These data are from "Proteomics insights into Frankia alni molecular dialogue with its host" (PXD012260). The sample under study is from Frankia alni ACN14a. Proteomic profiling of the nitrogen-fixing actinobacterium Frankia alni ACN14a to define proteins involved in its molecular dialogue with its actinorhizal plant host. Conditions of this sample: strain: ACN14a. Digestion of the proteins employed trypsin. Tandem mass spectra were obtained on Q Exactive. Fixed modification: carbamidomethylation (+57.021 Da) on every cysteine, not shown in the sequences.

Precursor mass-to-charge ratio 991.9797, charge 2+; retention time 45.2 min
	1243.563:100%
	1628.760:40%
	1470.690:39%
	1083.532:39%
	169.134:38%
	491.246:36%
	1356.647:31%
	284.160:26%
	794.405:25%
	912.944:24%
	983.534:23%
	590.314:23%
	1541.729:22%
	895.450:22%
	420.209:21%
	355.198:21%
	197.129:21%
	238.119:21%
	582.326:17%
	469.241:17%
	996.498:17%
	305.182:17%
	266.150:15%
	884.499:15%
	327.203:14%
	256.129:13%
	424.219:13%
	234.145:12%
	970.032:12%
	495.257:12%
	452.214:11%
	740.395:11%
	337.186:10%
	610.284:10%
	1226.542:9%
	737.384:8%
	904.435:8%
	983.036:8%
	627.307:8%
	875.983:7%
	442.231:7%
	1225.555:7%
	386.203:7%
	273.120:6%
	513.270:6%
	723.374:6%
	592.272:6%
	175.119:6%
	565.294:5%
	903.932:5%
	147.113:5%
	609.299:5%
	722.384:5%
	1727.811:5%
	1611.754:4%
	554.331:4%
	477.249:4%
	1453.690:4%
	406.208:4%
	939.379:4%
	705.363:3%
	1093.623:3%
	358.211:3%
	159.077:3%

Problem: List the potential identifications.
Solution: ASPVSANICSTTGFVADASK (99%)

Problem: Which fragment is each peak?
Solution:
147.113 → y1+
159.077 → b2+
169.134 → int. PV-CO
197.129 → int. PV
234.145 → y2+
238.119 → b3-H2O+
256.129 → b3+
266.150 → int. SPV-H2O
273.120 → int. SAN
284.160 → int. SPV
305.182 → y3+
327.203 → a4+
337.186 → b4-H2O+
355.198 → b4+
386.203 → int. SANI
420.209 → y4+
424.219 → b5-H2O+
442.231 → b5+
469.241 → int. PVSAN
491.246 → y5+
495.257 → b6-H2O+
513.270 → b6+
582.326 → int. PVSANI
590.314 → y6+
609.299 → b7-H2O+
610.284 → b7-NH3+
627.307 → b7+
722.384 → b8-H2O+
723.374 → b8-NH3+
737.384 → y7+
740.395 → b8+
794.405 → y8+
895.450 → y9+
903.932 → y18-H2O++
904.435 → y18-NH3++
912.944 → y18++
996.498 → y10+
1083.532 → y11+
1225.555 → y12-H2O+
1226.542 → y12-NH3+
1243.563 → y12+
1356.647 → y13+
1470.690 → y14+
1541.729 → y15+
1628.760 → y16+